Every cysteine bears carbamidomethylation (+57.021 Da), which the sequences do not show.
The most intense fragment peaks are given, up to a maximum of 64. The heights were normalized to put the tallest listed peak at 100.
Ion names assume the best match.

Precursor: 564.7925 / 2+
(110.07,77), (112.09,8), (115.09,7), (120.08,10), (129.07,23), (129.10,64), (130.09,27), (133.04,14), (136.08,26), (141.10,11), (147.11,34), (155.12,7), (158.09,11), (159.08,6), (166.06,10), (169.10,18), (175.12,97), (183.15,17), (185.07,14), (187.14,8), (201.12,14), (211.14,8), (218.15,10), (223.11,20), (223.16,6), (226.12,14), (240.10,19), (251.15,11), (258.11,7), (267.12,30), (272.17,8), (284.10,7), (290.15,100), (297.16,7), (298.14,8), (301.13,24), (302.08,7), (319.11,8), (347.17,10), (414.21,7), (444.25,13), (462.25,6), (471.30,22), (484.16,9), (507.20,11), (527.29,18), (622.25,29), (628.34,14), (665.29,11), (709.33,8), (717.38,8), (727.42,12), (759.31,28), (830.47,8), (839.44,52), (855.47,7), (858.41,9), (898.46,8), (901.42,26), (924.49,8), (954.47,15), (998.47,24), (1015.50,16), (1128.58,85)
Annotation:
m/z 175.12: y(1) +R
m/z 290.15: y(2) +D
m/z 665.29: y(5) +PYD
m/z 1015.50: y(8) +PPR
m/z 211.14: b(2) +LP
m/z 839.44: b(7)
m/z 954.47: b(8) +D
m/z 158.09: y(1)-NH3
m/z 901.42: y(7)-NH3
m/z 998.47: y(8)-NH3
m/z 272.17: b(5)-H2O++
m/z 183.15: a(2)
m/z 1128.58: p
m/z 112.09: imm(R-NH3)
m/z 136.08: imm(Y)
Proposed sequence: LPPRPYDDR - 98%
Mods: none; Theoretical neutral mass: 1127.5724 Da; Precursor mass error: -1.7 ppm; Intensity explained: 40%; Bond coverage: 5 of 8; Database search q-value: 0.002; From protein: Serine/arginine-rich splicing factor 7 isoform X1 (LOC118265454, A0A9R0CZ01); Taxon: Spodoptera frugiperda; Residues the ladder does not order: P3-R4, P5-D7

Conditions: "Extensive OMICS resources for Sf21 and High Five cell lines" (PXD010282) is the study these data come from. The study covers Spodoptera frugiperda and Trichoplusia ni. The sample: strain: Sf21; material: cells; extract: tryptic peptides, high pH reversed-phase prefractionated; method: MaxQuant Andromeda peak list, HCD FTMS. The sample was digested using trypsin. Charge deconvolution was applied to those fragments whose charge was readable.